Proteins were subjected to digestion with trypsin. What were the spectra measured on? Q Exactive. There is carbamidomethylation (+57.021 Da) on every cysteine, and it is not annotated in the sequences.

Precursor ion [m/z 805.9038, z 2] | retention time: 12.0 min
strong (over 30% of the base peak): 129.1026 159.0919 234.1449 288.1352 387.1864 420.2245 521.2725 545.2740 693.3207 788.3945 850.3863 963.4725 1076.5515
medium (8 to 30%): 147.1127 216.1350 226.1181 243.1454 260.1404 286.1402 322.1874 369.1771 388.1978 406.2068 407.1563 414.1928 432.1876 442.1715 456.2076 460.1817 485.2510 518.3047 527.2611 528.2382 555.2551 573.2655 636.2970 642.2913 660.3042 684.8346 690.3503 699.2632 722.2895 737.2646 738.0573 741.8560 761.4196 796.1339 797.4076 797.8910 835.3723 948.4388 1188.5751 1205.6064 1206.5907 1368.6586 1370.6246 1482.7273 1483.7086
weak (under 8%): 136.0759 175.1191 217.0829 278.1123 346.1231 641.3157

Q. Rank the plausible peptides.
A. KNYELLCGDNTRK
ID confidence: 0.99
Also possible: nothing close

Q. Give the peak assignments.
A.
mz,ion
147.1127,y1
518.3047,y4
690.3503,y6
850.3863,y7
963.4725,y8
1076.5515,y9
1205.6064,y10
1368.6586,y11
684.8346,y11^2
741.8560,y12^2
243.1454,b2
406.2068,b3
761.4196,b6
129.1026,y1-H2O
1188.5751,y10-NH3
226.1181,b2-NH3
388.1978,b3-H2O
407.1563,int NYE
136.0759,immonium Y

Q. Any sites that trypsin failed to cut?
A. The missed-cleavage count is 2, with no cut after K1 and R12.

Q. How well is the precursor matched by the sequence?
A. The calculated m/z is 805.9014, so the error is +3.0 ppm.

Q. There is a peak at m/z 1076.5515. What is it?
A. m/z 1076.5515 = y9; the last 9 residues (LLCGDNTRK), charge 1+.

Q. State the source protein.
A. Serotransferrin (TF, Q29443, Bos taurus), residues 244 to 256.